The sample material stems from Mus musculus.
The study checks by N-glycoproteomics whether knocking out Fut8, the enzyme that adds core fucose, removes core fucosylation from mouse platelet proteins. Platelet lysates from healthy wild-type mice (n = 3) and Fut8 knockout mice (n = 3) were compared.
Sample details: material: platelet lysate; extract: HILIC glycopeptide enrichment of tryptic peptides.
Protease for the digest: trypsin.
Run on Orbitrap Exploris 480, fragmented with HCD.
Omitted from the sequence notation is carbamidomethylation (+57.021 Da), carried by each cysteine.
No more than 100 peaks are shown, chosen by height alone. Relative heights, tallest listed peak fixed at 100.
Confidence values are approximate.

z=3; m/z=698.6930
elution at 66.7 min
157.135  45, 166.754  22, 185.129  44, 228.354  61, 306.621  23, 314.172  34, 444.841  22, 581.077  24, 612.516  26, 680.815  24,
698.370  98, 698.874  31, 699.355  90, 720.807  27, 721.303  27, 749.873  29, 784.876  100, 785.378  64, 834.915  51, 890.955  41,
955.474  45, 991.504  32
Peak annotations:
y13++ 784.876
y13++ M+1 785.378
a2+ 157.135
y16++ 955.474
b2+ 185.129
y15++ 890.955
b3+ 314.172
Potential peptides:
1. IAELVAAEFFDQGDRERK, 0.60